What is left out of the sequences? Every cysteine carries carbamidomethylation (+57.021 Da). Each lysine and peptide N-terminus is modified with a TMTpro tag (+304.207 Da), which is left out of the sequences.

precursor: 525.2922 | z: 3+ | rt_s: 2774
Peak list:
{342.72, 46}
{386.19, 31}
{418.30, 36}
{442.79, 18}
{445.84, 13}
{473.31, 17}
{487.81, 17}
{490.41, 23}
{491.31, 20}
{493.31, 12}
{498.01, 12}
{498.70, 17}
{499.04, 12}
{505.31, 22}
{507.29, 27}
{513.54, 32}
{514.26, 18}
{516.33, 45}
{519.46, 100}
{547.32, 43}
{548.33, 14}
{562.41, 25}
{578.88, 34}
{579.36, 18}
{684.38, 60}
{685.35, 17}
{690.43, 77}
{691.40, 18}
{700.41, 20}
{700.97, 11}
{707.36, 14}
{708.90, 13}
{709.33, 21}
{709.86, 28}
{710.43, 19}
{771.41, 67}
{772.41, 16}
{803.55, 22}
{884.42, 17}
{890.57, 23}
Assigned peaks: y4 (418.30), y5 (547.32), y6 (684.38), y6++ (342.72), y7 (771.41), y7++ (386.19), y8 (884.42), y8++ (442.79), b3 (562.41), b4 (690.43), b5 (803.55), b6 (890.57), b6++ (445.84), b7++ (514.26), b8++ (578.88), b11++ (700.41), b2-H2O (473.31), b7-H2O++ (505.31), precursor-H2O+++ (519.46), y5 isotope (548.33), y6 isotope (685.35), b4 isotope (691.40), y7 isotope (772.41)
Top candidate: VSAQLSHESGVR
Match confidence: 99%
Mods: only the fixed ones | Calculated monoisotopic mass: 1572.8545 Da | Bonds covered: 7 of 11 | Protein's organism: Streptomyces formicae

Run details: The specimen is from Streptomyces formicae. The sample: material: whole-cell biomass; medium: SFM agar; time: 5 days growth. Protein digestion was performed with trypsin. Instrument and fragmentation method: Orbitrap Eclipse, CID. MS2 resolution: low (0.5 m/z tolerance).